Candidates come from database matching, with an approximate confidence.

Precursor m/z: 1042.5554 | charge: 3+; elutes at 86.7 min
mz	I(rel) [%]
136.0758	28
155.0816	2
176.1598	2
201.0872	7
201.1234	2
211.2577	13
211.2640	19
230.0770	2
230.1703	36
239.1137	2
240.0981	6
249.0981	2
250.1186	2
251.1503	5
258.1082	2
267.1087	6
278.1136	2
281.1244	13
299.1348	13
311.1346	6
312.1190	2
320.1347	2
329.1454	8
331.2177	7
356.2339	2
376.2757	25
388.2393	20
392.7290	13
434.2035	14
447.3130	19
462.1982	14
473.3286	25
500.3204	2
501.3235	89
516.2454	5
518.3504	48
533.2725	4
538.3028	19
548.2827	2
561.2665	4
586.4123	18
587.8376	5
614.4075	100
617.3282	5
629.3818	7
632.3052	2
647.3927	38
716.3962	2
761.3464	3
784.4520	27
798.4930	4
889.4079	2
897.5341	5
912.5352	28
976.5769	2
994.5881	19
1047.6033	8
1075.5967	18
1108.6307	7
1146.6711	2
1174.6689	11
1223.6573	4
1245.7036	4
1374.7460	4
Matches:
1. (+229.16)-TGLIPSNYVAEQAESIDNPLHEAAK(+229.16) | 0.99
Mods: a TMT 6/10/11-plex tag on the N-terminus and a TMT 6/10/11-plex tag on K25
Theoretical neutral mass: 3124.6446 Da
Precursor mass error: -0.1 ppm
Bond coverage: 19 of 24
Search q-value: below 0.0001
Source protein: Osteoclast-stimulating factor 1 (Ostf1, Q62422)
Position in protein: 58-82
Species: Mus musculus
Neutral mass: 3124.644 Da
Residues the ladder does not order: P5-S6, Q12-I16
Annotation: {"376.28": "y1", "447.31": "y2", "518.35": "y3", "647.39": "y4", "784.45": "y5", "392.73": "y5^2+", "897.53": "y6", "994.59": "y7", "1108.63": "y8", "1223.66": "y9", "331.22": "b1", "388.24": "b2", "501.32": "b3", "614.41": "b4", "798.49": "b6", "912.54": "b7", "1075.60": "b8", "1174.67": "b9", "1245.70": "b10", "1374.75": "b11", "629.38": "y4-H2O", "976.58": "y7-H2O", "473.33": "a3", "586.41": "a4", "1047.60": "a8", "1146.67": "a9", "201.09": "internal AE", "201.12": "internal SI", "230.08": "internal DN", "239.11": "internal HE-CO", "240.10": "internal EQ-H2O", "249.10": "internal HE-H2O", "250.12": "internal NY-CO", "251.15": "internal LH", "258.11": "internal EQ", "267.11": "internal HE", "278.11": "internal NY", "281.12": "internal PSN-H2O", "299.13": "internal PSN", "311.13": "internal AEQ-H2O", "329.15": "internal AEQ", "462.20": "internal PSNY", "548.28": "internal PLHEA", "561.27": "internal PSNYV", "632.31": "internal PSNYVA", "136.08": "imm Y", "230.17": "intact tag"}

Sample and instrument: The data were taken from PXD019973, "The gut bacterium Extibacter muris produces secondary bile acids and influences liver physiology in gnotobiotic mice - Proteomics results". Organism: Mus musculus. Sample details: material: liver. Protease: trypsin. Source instrument: Q Exactive HF.